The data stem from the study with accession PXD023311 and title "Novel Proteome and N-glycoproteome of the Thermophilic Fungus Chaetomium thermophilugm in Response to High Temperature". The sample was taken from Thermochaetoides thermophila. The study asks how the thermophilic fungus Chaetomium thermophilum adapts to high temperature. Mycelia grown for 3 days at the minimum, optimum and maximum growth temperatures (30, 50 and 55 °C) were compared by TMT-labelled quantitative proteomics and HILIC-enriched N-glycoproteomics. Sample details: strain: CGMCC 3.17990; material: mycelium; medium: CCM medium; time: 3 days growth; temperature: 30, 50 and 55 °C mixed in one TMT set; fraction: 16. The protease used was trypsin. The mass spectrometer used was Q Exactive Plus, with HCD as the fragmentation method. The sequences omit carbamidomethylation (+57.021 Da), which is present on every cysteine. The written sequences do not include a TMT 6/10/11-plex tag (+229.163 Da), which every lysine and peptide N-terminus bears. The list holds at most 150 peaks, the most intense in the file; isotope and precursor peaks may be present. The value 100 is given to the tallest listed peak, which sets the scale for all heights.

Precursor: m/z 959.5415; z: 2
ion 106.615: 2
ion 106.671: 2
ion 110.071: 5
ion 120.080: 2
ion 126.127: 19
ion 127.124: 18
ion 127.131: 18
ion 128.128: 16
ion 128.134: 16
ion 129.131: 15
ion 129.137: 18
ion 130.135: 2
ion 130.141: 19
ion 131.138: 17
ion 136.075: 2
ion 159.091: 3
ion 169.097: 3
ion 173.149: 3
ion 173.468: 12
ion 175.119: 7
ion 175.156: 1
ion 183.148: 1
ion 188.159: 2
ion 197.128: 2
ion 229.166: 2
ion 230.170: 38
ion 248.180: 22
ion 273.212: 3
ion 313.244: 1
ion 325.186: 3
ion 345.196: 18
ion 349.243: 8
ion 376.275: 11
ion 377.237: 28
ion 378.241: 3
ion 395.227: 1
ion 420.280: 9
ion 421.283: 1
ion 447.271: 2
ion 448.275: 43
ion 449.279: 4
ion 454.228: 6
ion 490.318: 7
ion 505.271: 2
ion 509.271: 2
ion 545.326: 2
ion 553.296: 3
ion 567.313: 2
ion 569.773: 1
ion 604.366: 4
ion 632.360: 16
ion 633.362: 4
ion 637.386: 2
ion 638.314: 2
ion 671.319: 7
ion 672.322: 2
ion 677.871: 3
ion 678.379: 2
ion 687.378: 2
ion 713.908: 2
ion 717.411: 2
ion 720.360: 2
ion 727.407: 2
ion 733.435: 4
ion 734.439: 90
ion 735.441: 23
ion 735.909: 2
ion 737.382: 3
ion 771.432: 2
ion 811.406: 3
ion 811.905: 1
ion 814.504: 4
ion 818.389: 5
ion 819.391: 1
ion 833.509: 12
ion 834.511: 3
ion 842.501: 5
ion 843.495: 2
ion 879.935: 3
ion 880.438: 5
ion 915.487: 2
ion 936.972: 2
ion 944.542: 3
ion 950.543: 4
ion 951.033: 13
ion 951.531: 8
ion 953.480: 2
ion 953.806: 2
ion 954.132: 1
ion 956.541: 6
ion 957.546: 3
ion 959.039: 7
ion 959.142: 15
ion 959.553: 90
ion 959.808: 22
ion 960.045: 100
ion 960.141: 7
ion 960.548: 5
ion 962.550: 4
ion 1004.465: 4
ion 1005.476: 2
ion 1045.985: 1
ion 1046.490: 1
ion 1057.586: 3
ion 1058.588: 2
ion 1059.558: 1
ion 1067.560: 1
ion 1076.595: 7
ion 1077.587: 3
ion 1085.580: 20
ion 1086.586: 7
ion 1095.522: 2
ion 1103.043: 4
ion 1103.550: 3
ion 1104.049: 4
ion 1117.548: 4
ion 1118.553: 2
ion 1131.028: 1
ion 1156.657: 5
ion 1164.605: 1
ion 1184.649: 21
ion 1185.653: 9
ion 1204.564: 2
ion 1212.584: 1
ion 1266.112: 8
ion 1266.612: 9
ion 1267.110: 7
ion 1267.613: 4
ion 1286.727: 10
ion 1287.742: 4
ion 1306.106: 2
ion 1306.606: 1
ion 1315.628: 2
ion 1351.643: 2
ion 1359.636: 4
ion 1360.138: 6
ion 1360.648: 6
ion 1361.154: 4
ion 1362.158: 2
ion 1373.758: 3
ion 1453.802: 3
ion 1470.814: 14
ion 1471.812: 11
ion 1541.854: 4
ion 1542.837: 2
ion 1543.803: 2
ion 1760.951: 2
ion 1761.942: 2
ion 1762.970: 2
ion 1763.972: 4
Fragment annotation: 734.439 [y4], 448.275 [b2], 230.170 [intact tag], 377.237 [b1], 735.441 [y4 iso1], 1184.649 [b9], 1085.580 [b8], 126.127 [reporter ion], 130.141 [reporter ion], 127.131 [reporter ion], 127.124 [reporter ion], 129.137 [reporter ion], 131.138 [reporter ion], 128.128 [reporter ion], 632.360 [b4], 128.134 [reporter ion], 129.131 [reporter ion], 1470.814 [y11], 951.033 [parent-NH3^2+], 833.509 [y5], 1471.812 [y11 iso1], 376.275 [y1], 1286.727 [y9], 1185.653 [b9 iso1], 420.280 [a2], 349.243 [a1], 951.531 [parent-NH3^2+ iso1], 1086.586 [b8 iso1], 1076.595 [y7], 490.318 [y2], 956.541 [b7], 454.228 [int PLNE], 1156.657 [a9], 842.501 [b6], 449.279 [b2 iso1], 950.543 [parent-H2O^2+], 633.362 [b4 iso1], 814.504 [a6], 604.366 [a4], 962.550 [y6], 1541.854 [y12], 553.296 [int PLNEV], 1373.758 [y10], 1057.586 [a8], 957.546 [b7 iso1], 834.511 [y5 iso1], 169.097 [int AP], 378.241 [b1 iso1], 325.186 [int PLN], 944.542 [y6-H2O], 638.314 [int PSPLNE], 545.326 [b3], 637.386 [y3], 771.432 [y12^2+], 735.909 [y11^2+], 687.378 [y10^2+], 1058.588 [a8 iso1], 120.080 [imm. F], 717.411 [y4-NH3], 509.271 [int PSPLN], 130.135 [reporter ion], 197.128 [int VP], 1059.558 [y7-NH3], 395.227 [int PSPL], 421.283 [a2 iso1]
Leading candidate: FAPSPLNEVPFNK (99%)
Chemical formula: C85[13C]8H142N18[15N]2O23
Mass error: -4.2 ppm
Intensity explained: 57%
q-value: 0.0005
Species: Chaetomium thermophilum
Measured neutral mass: 1917.068 Da